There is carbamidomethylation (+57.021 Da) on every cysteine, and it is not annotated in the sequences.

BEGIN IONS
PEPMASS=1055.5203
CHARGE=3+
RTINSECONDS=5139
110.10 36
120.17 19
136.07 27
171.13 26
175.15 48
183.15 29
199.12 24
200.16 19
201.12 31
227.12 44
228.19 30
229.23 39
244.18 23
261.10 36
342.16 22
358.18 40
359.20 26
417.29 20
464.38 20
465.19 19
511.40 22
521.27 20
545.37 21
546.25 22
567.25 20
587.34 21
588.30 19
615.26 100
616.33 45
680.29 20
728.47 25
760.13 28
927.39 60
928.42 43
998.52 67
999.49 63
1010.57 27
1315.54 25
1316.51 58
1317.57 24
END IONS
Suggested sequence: QVMVYTHDSIGLGEDGPTHQPVEQVASLR selected as M+1 - 35%; alternatively QVMVYTHDSIGLGEDGPTHQ(deam)PVEQVASLR - 5%; alternatively QVMVYTHDSIGLGEDGPTHQPVEQ(deam)VASLR - 5%
Neutral mass: 3163.539 Da (M+1 peak)
Peak assignments, taking the likeliest candidate: 110.10 imm H; 136.07 imm Y; 175.15 y_1; 342.16 b_3-NH3; 358.18 y_3-NH3; 545.37 y_5; 680.29 b_19+++; 760.13 y_14++; 998.52 y_9; 1010.57 b_19-H2O++

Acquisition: The biological source of the sample is Salmonella phage SPN3US. Sample details: material: cells; medium: M9CA medium with glucose. Digestion of the proteins employed trypsin. Acquisition was done on Orbitrap Fusion Lumos. Fragment masses are of low resolution, good to about 0.5 m/z.